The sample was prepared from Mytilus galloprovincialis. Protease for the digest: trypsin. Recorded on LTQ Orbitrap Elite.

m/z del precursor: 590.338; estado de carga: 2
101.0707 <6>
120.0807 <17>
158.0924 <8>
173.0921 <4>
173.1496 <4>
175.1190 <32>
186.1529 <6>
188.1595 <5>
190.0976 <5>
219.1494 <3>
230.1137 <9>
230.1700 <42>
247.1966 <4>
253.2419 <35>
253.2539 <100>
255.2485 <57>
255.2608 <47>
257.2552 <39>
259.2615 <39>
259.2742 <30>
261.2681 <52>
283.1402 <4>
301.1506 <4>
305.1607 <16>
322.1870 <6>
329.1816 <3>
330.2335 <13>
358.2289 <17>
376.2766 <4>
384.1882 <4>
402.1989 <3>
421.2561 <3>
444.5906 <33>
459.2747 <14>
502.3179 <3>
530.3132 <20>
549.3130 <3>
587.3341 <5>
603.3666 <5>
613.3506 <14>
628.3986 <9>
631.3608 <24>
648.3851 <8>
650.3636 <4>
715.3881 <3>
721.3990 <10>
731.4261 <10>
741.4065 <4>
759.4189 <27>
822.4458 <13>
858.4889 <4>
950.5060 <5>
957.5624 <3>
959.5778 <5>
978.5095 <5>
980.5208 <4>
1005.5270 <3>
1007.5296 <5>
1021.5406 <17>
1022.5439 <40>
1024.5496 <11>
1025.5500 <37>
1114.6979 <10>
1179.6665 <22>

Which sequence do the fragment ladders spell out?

At charge 2+, a precursor m/z of 590.338 gives a neutral mass of 1178.661 Da.

y ions in order from the C-terminus, measured from water plus a proton (19.018):
y1 175.1190: +156.1012 = R
y2 322.1870: +147.0680 = F
y3 421.2561: +99.0691 = V
y4 549.3130: +128.0569 = Q
y5 650.3636: +101.0506 = T
y6 721.3990: +71.0354 = A
y7 822.4458: +101.0468 = T
Last y -> MH+ (whole peptide): 357.22 = Q with the terminal +229.16

The b series goes from the N-terminus, and its starting value is a proton (1.007):
b1 358.2289: +357.2216 = Q with the terminal +229.16
b2 459.2747: +101.0458 = T
b3 530.3132: +71.0385 = A
b4 631.3608: +101.0476 = T
b5 759.4189: +128.0581 = Q
b6 858.4889: +99.0700 = V
Difference between MH+ less water and the last b ion: 303.17 = possibly F + R (order not shown)

The peptide assignment is [+229.1629]-QTATQVFR, for which the calculated mass is 1178.661 Da.

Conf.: almost certain, 99%
Annotation: [(175.1190, "y1 +R"), (322.1870, "y2 +F"), (421.2561, "y3 +V"), (549.3130, "y4 +Q"), (650.3636, "y5 +T"), (721.3990, "y6 +A"), (822.4458, "y7 +T"), (358.2289, "b1 +[+229.1629]-Q"), (459.2747, "b2 +T"), (530.3132, "b3 +A"), (631.3608, "b4 +T"), (759.4189, "b5 +Q"), (858.4889, "b6 +V"), (158.0924, "y1-NH3"), (305.1607, "y2-NH3"), (613.3506, "b4-H2O"), (741.4065, "b5-H2O"), (330.2335, "a1"), (502.3179, "a3"), (603.3666, "a4"), (731.4261, "a5"), (1179.6665, "p"), (283.1402, "internal ATQ-H2O"), (301.1506, "internal ATQ"), (329.1816, "internal TQV"), (402.1989, "internal TATQ"), (101.0707, "imm. Q"), (120.0807, "imm. F"), (230.1700, "whole tag")]